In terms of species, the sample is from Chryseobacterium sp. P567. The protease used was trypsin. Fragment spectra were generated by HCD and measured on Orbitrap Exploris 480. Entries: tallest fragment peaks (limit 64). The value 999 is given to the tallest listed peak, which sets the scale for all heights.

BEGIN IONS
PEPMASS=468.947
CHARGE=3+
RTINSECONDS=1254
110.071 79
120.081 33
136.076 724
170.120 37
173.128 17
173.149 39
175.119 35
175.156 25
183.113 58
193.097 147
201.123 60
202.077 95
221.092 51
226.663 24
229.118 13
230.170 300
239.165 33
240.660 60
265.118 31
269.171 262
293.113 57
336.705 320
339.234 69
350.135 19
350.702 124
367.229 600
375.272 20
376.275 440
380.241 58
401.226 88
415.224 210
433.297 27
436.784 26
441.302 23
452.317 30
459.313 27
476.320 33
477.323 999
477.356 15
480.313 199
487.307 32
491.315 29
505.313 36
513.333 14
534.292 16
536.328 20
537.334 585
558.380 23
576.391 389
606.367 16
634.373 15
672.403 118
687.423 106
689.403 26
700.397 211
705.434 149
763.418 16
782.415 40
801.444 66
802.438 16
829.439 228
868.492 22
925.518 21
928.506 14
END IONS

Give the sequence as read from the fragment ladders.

The precursor at m/z 468.947 with charge 3+ has a neutral mass of 1403.819 Da.

For the y series, read from the C-terminus and start from water plus a proton (19.018):
y1 376.275: +357.257 = K(+229.16)
y2 477.323: +101.048 = T
y3 576.391: +99.068 = V
y4 705.434: +129.043 = E
y5 868.492: +163.058 = Y
y6 925.518: +57.026 = G
Delta mass, final y ion to intact peptide (MH+): 479.31 = a gap that could be H + L/I, after taking off the terminal +229.16

Beginning at a proton (1.007), read the b ions from the N-terminus:
b1 367.229: +366.222 = H with the terminal +229.16
b2 480.313: +113.084 = L/I
b3 537.334: +57.021 = G
b4 700.397: +163.063 = Y
b5 829.439: +129.042 = E
b6 928.506: +99.067 = V
From the last b ion to the whole peptide (MH+, less water): 458.31 = a gap that could be K(+229.16) + T

The sequence assigned to this spectrum is (tmt)-HIGYEVTK(tmt), and its computed mass is 1403.818 Da. Note that the steps do not separate L from I.

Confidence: firm, 99%
Ions assigned:
376.275	y1
477.323	y2
239.165	y2++
576.391	y3
705.434	y4
868.492	y5
925.518	y6
367.229	b1
480.313	b2
240.660	b2++
537.334	b3
269.171	b3++
700.397	b4
350.702	b4++
829.439	b5
415.224	b5++
928.506	b6
459.313	y2-H2O
558.380	y3-H2O
687.423	y4-H2O
339.234	a1
452.317	a2
672.403	a4
801.444	a5
173.128	internal-VT-CO
183.113	internal-VT-H2O
193.097	internal-GY-CO
201.123	internal-VT
221.092	internal-GY
229.118	internal-EV
265.118	internal-YE-CO
293.113	internal-YE
350.135	internal-GYE
110.071	imm(H)
136.076	imm(Y)
230.170	tag ion